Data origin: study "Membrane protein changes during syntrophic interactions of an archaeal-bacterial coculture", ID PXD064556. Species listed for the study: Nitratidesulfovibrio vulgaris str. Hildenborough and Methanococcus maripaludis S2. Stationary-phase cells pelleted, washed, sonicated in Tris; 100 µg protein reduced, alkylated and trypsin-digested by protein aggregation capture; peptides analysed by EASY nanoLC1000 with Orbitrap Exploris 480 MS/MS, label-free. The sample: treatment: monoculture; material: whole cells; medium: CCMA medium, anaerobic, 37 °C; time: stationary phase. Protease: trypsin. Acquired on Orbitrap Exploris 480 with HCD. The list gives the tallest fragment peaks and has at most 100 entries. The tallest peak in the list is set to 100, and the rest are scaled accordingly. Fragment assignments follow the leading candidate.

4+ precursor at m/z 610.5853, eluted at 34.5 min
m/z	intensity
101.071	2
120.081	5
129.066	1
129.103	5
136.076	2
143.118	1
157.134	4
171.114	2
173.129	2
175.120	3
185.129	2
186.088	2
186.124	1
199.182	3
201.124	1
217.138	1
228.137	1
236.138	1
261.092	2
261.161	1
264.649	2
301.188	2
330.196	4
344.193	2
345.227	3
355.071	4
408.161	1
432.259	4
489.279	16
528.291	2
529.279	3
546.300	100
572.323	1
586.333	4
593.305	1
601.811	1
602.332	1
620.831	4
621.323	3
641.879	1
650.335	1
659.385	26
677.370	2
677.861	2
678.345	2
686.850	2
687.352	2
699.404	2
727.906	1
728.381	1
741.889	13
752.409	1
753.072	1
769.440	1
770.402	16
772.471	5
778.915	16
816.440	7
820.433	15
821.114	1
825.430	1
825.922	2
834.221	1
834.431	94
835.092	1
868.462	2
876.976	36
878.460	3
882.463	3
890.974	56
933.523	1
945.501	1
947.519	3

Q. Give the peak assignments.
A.
ion	m/z
immonium Q	101.071
int. LG-CO	143.118
a2+	157.134
int. LG	171.114
y1+	175.120
b2+	185.129
int. GQ	186.088
int. LGG	228.137
y5-H2O++	236.138
y6-H2O++	264.649
y7++	330.196
y3+	345.227
y4+	432.259
y5+	489.279
y6-H2O+	528.291
y6-NH3+	529.279
y6+	546.300
b10++	620.831
y7+	659.385
b11++	677.370
b12++	741.889
y20+++	752.409
b6+	769.440
b13++	770.402
y8+	772.471
b14-H2O++	825.430
b14-NH3++	825.922
b14++	834.431
b15-NH3++	882.463
b15++	890.974
b16++	947.519

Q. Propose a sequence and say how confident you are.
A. AILRWEAERDLEGQLLGGSGLR, very high, 99%